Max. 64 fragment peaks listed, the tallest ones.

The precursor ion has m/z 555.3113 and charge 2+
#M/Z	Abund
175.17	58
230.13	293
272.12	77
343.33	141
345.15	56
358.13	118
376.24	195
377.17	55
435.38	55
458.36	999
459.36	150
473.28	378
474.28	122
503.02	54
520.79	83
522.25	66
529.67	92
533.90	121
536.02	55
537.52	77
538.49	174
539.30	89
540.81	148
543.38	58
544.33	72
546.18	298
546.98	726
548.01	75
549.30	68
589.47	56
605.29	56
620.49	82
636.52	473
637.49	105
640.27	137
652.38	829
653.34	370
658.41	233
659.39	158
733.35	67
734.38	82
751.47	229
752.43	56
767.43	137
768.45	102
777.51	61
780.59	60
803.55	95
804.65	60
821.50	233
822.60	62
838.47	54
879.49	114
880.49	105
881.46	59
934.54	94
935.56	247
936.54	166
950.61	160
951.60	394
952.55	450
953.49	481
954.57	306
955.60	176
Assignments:
ion	m/z
y1 +R	175.17
y4 +SYN	539.30
y5 +L	652.38
y6 +D	767.43
b1 +(tmt)-L	343.33
b2 +D	458.36
b4 +LS	658.41
b5 +Y	821.50
b6 +N	935.56
y2-NH3	272.12
y4-NH3	522.25
b5-H2O	803.55
a3	543.38
b2+i	459.36
y5+i	653.34
b5-H2O+i	804.65
b5+i	822.60
b6+i	936.54
Suggested sequence: (tmt)-LDLSYNR
Probability: 95%
Lower-ranked matches: (tmt)-LDISYNR, probability 5%
Calculated monoisotopic mass: 1108.6080 Da
Error: +0.1 ppm
Intensity explained: 35%
Bonds covered: 6 of 6
Neutral mass: 1108.608 Da

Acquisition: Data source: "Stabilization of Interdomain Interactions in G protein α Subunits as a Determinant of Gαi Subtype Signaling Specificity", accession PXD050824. Taxonomy: Homo sapiens. Enzyme: trypsin. The instrument was Orbitrap Fusion, and the fragmentation method was CID. Fragment masses are of low resolution, good to about 0.5 m/z.